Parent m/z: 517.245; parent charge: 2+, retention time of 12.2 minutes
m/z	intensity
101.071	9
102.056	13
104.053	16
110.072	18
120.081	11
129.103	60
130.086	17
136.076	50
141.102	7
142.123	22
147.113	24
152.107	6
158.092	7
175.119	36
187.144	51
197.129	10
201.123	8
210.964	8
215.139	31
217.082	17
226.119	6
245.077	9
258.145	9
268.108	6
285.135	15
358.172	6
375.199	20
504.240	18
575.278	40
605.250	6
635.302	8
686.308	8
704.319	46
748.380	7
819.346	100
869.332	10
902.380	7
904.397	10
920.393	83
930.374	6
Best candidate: ITDEAEAER
How sure: firm, 99%
Mods: none
Elemental formula: C41H68N12O19
Calculated monoisotopic mass: 1032.4724 Da
Cleavages seen: 7 of 8
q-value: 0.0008
Protein: Major vault protein (LOC116290889, A0A6P8HMK9)
Neutral mass: 1032.475 Da
Assignments:
101.071	9	unassigned
102.056	13	imm E
104.053	16	unassigned
110.072	18	unassigned
120.081	11	unassigned
129.103	60	unassigned
130.086	17	unassigned
136.076	50	unassigned
141.102	7	unassigned
142.123	22	unassigned
147.113	24	unassigned
152.107	6	unassigned
158.092	7	y1-NH3
175.119	36	y1
187.144	51	a2
197.129	10	b2-H2O
201.123	8	unassigned
210.964	8	unassigned
215.139	31	b2
217.082	17	internal TD
226.119	6	unassigned
245.077	9	internal DE
258.145	9	unassigned
268.108	6	unassigned
285.135	15	unassigned
358.172	6	y3-NH3
375.199	20	y3
504.240	18	y4
575.278	40	y5
605.250	6	unassigned
635.302	8	unassigned
686.308	8	y6-H2O
704.319	46	y6
748.380	7	unassigned
819.346	100	y7
869.332	10	unassigned
902.380	7	y8-H2O
904.397	10	unassigned
920.393	83	y8
930.374	6	unassigned

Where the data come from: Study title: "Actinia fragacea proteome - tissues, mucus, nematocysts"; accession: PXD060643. Source species: Actinia fragacea. The sample: extract: SDT buffer protein extract, trypsin digest. Cleaved with trypsin. Mass spectrometer: Q Exactive HF. Fragmentation method: HCD.